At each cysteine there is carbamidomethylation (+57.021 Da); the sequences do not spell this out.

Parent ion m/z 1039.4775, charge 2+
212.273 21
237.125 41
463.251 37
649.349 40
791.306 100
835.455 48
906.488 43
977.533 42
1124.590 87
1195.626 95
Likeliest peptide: TYSNECQAFAASVSVASTGK
Estimated confidence: probable, 90%
PTMs: only the fixed ones
Precursor mass error: -0.9 ppm
Explained intensity: 78%
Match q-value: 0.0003
Measured neutral mass: 2076.940 Da
Stretches of unproven order: T1-Q7, S12-V13, S14-V15, A16-K20
Peaks accounted for:
212.273 21 unknown
237.125 41 a2
463.251 37 y5
649.349 40 y7
791.306 100 unknown
835.455 48 y9
906.488 43 y10
977.533 42 y11
1124.590 87 y12
1195.626 95 y13

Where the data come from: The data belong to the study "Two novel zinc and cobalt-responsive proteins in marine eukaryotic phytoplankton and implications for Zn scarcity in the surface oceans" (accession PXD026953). The proteins had been digested by trypsin. Instrument used: Q Exactive.